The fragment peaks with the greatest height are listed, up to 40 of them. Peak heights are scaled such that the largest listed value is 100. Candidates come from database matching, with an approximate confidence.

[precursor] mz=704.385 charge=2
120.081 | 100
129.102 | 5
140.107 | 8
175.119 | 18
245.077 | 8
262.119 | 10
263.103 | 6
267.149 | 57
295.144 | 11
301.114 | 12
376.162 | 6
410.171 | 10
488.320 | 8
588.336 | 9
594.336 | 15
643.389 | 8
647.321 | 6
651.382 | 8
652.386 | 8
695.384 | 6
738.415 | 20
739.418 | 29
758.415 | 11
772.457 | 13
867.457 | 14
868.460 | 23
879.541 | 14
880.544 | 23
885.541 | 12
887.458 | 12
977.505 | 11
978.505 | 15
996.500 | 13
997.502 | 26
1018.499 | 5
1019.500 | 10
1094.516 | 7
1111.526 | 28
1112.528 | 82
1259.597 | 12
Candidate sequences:
1. FNNFLK(+56.03)ALQEK (favoured)
Precursor neutral mass: 1406.755 Da
Assigned peaks: 588.336 is y5, 772.457 is y6, 885.541 is y7, 262.119 is b2, 376.162 is b3, 129.102 is y1-H2O, 695.384 is parent-H2O++, 120.081 is imm F

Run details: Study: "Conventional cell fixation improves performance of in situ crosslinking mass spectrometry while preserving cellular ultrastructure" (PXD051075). Species in the dataset: Escherichia coli and Homo sapiens. Sample details: strain: A549; material: cells; treatment: no fixation; dose: 1 mM labeling reagent; time: 30 min labeling; medium: Ham's F-12K with 10% FBS. Digestion protease: trypsin. Data were collected with HCD fragmentation on Orbitrap Eclipse.